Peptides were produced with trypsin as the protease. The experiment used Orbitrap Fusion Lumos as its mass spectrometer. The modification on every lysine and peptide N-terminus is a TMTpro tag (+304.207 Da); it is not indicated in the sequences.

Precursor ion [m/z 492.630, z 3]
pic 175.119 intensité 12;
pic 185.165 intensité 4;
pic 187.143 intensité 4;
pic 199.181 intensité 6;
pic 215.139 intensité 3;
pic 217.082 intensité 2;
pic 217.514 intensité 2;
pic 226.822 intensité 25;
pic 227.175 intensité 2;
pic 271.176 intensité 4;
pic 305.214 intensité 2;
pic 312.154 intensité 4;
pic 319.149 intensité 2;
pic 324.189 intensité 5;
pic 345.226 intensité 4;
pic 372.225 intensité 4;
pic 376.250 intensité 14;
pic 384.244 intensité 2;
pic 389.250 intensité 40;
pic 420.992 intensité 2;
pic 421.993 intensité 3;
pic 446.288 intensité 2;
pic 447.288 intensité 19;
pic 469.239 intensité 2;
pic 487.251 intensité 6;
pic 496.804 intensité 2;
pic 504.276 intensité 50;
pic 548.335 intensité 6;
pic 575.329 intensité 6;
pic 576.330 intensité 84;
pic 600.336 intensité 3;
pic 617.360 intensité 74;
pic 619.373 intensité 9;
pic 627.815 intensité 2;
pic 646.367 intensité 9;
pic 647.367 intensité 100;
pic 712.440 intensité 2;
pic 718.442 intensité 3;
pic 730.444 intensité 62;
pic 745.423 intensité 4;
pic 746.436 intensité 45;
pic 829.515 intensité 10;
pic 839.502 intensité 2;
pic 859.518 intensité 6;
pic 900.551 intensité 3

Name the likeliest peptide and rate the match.
- AAEAVIIDTIR: 0.99

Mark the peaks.
y1 at 175.119 | int. TI-CO at 187.143 | int. II-CO at 199.181 | int. TI at 215.139 | int. DT at 217.082 | int. II at 227.175 | y2-NH3 at 271.176 | whole tag at 305.214 | y3-NH3 at 372.225 | b1 at 376.250 | y3 at 389.250 | b2 at 447.288 | y4-NH3 at 487.251 | y4 at 504.276 | a3 at 548.335 | b3 at 576.330 | y5-NH3 at 600.336 | y5 at 617.360 | a4 at 619.373 | b4 at 647.367 | y6-H2O at 712.440 | a5 at 718.442 | y6 at 730.444 | b5 at 746.436 | y7 at 829.515 | b6 at 859.518 | y8 at 900.551

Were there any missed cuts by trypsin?
No site was missed.